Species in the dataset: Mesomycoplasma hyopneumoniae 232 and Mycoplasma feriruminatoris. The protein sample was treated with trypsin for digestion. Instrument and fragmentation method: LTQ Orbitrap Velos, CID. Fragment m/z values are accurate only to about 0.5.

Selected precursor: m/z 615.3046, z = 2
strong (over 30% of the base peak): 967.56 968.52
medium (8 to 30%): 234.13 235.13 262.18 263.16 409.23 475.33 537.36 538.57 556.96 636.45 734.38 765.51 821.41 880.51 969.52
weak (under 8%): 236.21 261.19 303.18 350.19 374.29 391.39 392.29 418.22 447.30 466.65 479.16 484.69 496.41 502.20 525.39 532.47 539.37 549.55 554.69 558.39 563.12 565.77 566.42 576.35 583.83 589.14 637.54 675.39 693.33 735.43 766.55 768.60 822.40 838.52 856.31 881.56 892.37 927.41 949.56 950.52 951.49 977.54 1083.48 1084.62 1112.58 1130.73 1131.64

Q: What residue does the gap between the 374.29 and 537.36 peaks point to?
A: The gap equals 163.07 and corresponds to tyrosine (Y), which has a residue mass of 163.06.

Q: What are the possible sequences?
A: VYSDEVYLNK (very high, 99%)

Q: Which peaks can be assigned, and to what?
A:
m/z 967.56: y8
m/z 968.52: y8 isotope
m/z 235.13: a2
m/z 537.36: y4
m/z 263.16: b2
m/z 556.96: y9-H2O++
m/z 880.51: y7
m/z 969.52: b8
m/z 636.45: y5
m/z 765.51: y6
m/z 475.33: y8-H2O++
m/z 949.56: y8-H2O
m/z 675.39: b6-H2O
m/z 374.29: y3
m/z 693.33: b6
m/z 261.19: y2
m/z 1130.73: y9
m/z 856.31: b7
m/z 350.19: b3
m/z 576.35: b5-H2O
m/z 951.49: b8-H2O
m/z 1131.64: y9 isotope
m/z 766.55: y6 isotope
m/z 881.56: y7 isotope
m/z 1112.58: y9-H2O
m/z 637.54: y5 isotope
m/z 1083.48: b9
m/z 447.30: b4-H2O

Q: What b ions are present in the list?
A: b2, b3, b6, b7, b8 and b9.

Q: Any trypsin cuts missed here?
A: None.

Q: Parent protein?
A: RNA polymerase sigma factor (rpoD, Q601Y8, Mesomycoplasma hyopneumoniae), residues 378 to 387.

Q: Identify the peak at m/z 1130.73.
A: m/z 1130.73 is identified as y9, representing the last 9 residues (YSDEVYLNK), charge 1+.